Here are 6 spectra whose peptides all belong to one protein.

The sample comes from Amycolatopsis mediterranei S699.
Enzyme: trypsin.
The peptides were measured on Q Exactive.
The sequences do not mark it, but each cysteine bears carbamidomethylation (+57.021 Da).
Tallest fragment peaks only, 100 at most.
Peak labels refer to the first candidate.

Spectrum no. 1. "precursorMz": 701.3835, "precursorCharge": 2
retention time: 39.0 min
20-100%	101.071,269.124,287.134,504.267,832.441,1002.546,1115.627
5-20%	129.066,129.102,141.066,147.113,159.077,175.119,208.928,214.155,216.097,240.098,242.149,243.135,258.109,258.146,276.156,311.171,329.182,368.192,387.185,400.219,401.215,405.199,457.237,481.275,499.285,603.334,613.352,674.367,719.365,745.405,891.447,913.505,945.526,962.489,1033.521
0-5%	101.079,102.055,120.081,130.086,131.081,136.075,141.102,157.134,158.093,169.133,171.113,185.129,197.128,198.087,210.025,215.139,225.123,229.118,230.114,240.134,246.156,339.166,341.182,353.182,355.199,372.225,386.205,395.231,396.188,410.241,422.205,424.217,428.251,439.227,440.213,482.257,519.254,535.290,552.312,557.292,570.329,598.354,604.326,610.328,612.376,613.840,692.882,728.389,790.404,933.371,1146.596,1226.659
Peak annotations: 101.071 [imm. Q] | 102.055 [imm. E] | 129.102 [y1-18] | 130.086 [y1-17] | 131.081 [a2] | 141.066 [b2-18] | 147.113 [y1] | 159.077 [b2] | 171.113 [int. LG] | 198.087 [int. SQ-18] | 214.155 [int. QL-28] | 216.097 [int. SQ] | 229.118 [int. VE] | 230.114 [int. SAA] | 242.149 [int. QL] | 258.146 [y2-18] | 269.124 [b3-18] | 276.156 [y2] | 287.134 [b3] | 311.171 [int. SQL-18] | 329.182 [int. SQL] | 372.225 [a4] | 386.205 [int. SQLG] | 387.185 [y3-18] | 400.219 [b4] | 405.199 [y3] | 439.227 [b5-18] | 440.213 [b5-17] | 457.237 [b5] | 504.267 [y4] | 552.312 [b6-18] | 570.329 [b6] | 603.334 [y5] | 613.352 [y12-18^2] | 613.840 [y12-17^2] | 674.367 [y6] | 728.389 [b8] | 745.405 [y7] | 832.441 [y8] | 945.526 [y9] | 1002.546 [y10] | 1115.627 [y11] | 1226.659 [y12-17]
Peptide call: ASQLGLSAAVVEEK, 99%

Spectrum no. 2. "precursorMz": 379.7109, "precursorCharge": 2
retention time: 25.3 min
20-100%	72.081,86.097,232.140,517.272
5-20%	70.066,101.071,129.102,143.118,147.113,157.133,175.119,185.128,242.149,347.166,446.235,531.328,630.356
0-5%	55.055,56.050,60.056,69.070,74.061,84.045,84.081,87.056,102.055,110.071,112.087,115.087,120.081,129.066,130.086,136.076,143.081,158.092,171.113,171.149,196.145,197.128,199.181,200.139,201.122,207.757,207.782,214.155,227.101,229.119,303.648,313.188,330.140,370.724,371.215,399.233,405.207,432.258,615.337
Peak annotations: 72.081 [imm. V] | 86.097 [imm. L/I] | 101.071 [a2] | 112.087 [imm. R-17] | 129.066 [b2] | 143.118 [int. AV-28] | 157.133 [int. AI-28] | 158.092 [y1-17] | 171.113 [int. AV] | 175.119 [y1] | 185.128 [int. AI] | 214.155 [a3] | 232.140 [y2] | 242.149 [b3] | 313.188 [b4] | 330.140 [y3-17] | 347.166 [y3] | 446.235 [y4] | 517.272 [y5] | 630.356 [y6]
Peptide call: GAIAVDGR, 99%

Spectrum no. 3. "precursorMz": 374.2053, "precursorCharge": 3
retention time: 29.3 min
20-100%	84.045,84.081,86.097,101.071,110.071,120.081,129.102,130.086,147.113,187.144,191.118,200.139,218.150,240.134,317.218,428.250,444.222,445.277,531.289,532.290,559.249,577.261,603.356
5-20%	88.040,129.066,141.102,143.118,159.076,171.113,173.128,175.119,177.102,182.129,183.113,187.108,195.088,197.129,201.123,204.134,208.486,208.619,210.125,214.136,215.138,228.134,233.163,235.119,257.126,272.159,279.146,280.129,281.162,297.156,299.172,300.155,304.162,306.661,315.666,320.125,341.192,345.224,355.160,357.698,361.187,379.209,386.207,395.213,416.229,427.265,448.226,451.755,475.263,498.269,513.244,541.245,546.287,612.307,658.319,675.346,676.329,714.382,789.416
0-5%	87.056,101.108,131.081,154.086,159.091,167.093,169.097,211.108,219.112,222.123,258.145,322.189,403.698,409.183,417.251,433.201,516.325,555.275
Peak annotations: 84.045 [imm. E-18] | 84.081 [imm. K-17] | 88.040 [imm. D] | 101.071 [imm. Q] | 101.108 [imm. K] | 120.081 [imm. F] | 129.102 [y1-18] | 130.086 [y1-17] | 147.113 [y1] | 200.139 [y2-18] | 201.123 [y2-17] | 218.150 [y2] | 240.134 [b2-18] | 258.145 [b2] | 280.129 [b5-18^2] | 297.156 [b3-18] | 299.172 [int. QVA] | 317.218 [y3] | 320.125 [int. GFD] | 395.213 [y7-17^2] | 427.265 [y4-18] | 428.250 [y4-17] | 444.222 [b4-18] | 445.277 [y4] | 559.249 [b5-18] | 577.261 [b5] | 658.319 [b6-18] | 676.329 [b6] | 789.416 [y7-17]
Peptide call: EKGFDVQVAK, 99%

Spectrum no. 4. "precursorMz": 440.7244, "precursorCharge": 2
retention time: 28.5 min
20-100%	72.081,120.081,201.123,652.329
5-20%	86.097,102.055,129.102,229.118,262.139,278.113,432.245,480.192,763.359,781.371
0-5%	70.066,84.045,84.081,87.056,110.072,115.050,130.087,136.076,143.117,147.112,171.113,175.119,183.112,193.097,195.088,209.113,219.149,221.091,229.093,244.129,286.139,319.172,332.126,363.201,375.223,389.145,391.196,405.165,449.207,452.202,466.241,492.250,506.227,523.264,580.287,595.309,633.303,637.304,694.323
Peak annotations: 72.081 [imm. V] | 84.045 [imm. E-18] | 84.081 [imm. K-17] | 86.097 [imm. L/I] | 102.055 [imm. E] | 129.102 [y1-18] | 130.087 [y1-17] | 136.076 [imm. Y] | 143.117 [int. GL-28] | 147.112 [y1] | 171.113 [int. GL] | 193.097 [int. GY-28] | 201.123 [a2] | 221.091 [int. GY] | 229.118 [b2] | 244.129 [y2-18] | 262.139 [y2] | 278.113 [int. GYG] | 286.139 [b3] | 375.223 [y3] | 391.196 [int. GYGL] | 432.245 [y4] | 449.207 [b4] | 506.227 [b5] | 595.309 [y5] | 652.329 [y6] | 763.359 [y7-18] | 781.371 [y7]
Peptide call: VEGYGLDK, 99%
Further peaks fit a co-eluting peptide: HGGGGGGFGGGGFGSR, charge 3, m/z 440.87; its peaks: 175.119 [y1] | 195.088 [b2] | 319.172 [y3] | 466.241 [y4] | 480.192 [b7] | 523.264 [y5] | 637.304 [y7] | 694.323 [y8]

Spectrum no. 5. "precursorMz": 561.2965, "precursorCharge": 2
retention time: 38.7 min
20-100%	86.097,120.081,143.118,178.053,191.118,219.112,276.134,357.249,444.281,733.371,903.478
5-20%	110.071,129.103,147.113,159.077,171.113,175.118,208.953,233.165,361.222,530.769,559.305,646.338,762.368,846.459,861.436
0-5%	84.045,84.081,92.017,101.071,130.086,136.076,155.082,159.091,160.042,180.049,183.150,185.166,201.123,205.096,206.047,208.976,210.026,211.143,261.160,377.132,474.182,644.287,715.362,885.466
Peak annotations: 84.081 [imm. K-17] | 86.097 [imm. L/I] | 120.081 [imm. F] | 129.103 [y1-18] | 130.086 [y1-17] | 143.118 [int. GI-28] | 147.113 [y1] | 171.113 [int. GI] | 183.150 [int. PI-28] | 191.118 [a2] | 201.123 [int. IS] | 205.096 [int. FG] | 211.143 [int. PI] | 219.112 [b2] | 276.134 [b3] | 357.249 [y3] | 377.132 [int. SSDS] | 444.281 [y4] | 559.305 [y5] | 646.338 [y6] | 715.362 [y7-18] | 733.371 [y7] | 846.459 [y8] | 885.466 [y9-18] | 903.478 [y9]
Peptide call: AFGISSDSPIK, 99%

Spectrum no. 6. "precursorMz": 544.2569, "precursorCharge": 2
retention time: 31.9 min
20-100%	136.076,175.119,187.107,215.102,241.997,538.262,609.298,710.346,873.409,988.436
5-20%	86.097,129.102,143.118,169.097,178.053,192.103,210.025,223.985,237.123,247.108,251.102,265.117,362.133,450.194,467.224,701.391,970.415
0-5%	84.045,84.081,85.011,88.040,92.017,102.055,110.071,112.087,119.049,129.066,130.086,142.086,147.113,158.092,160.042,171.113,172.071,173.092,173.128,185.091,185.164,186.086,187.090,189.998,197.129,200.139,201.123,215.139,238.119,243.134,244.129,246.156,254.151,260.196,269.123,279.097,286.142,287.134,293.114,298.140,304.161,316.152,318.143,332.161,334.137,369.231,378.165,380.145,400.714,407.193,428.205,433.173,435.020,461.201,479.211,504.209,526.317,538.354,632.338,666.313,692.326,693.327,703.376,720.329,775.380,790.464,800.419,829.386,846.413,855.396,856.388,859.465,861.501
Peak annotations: 84.045 [imm. E-18] | 88.040 [imm. D] | 102.055 [imm. E] | 112.087 [imm. R-17] | 136.076 [imm. Y] | 158.092 [y1-17] | 173.092 [int. TA] | 175.119 [y1] | 187.107 [a2] | 215.102 [b2] | 237.123 [int. YT-28] | 244.129 [int. TAA] | 247.108 [int. YT-18] | 251.102 [int. DY-28] | 265.117 [int. YT] | 279.097 [int. DY] | 287.134 [y2-17] | 293.114 [int. YE] | 304.161 [y2] | 362.133 [int. DYT-18] | 378.165 [b3] | 380.145 [int. DYT] | 407.193 [int. YTAA] | 428.205 [y7-18^2] | 450.194 [y3-17] | 461.201 [b4-18] | 467.224 [y3] | 479.211 [b4] | 538.262 [y4] | 609.298 [y5] | 710.346 [y6] | 855.396 [y7-18] | 856.388 [y7-17] | 873.409 [y7] | 988.436 [y8]
Peptide call: VDYTAAYER, 99%

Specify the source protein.
Dihydrolipoyl dehydrogenase (RAM_35575, A0A9R0P3G0).

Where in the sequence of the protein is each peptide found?
ASQLGLSAAVVEEK (10-23), AFGISSDSPIK (56-66), VDYTAAYER (67-75), VEGYGLDK (259-266), GAIAVDGR (275-282), EKGFDVQVAK (352-361).

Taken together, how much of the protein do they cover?
Covered residues: 60/449 (13%).